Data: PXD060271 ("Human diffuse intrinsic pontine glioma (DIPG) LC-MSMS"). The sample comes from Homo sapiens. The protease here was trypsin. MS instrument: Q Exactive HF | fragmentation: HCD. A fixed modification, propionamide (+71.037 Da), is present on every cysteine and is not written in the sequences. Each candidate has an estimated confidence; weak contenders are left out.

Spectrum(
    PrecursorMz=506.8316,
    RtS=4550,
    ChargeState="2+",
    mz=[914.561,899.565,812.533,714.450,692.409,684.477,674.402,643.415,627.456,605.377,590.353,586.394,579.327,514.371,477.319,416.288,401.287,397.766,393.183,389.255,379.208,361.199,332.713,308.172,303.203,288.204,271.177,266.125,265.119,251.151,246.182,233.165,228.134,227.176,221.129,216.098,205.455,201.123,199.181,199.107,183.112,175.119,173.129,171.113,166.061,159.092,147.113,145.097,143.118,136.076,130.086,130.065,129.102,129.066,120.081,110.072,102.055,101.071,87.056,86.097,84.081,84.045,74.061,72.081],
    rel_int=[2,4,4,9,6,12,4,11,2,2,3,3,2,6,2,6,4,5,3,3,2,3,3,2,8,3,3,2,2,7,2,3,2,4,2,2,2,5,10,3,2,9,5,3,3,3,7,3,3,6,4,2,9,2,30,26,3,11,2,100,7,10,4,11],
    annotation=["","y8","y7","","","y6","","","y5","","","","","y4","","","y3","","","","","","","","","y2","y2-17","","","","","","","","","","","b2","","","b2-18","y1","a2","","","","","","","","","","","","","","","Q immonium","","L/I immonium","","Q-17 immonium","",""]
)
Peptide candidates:
#1 LSQGILIIR (prob. 99%)
PTMs: none
Elemental formula: C46H85N13O12
Calculated monoisotopic mass: 1011.6441 Da
Bond coverage: 8 of 8
From protein: Probable splicing factor YJU2B (YJU2B, P13994)
Location: 39-47
Neutral mass: 1011.649 Da
Order taken from the database: none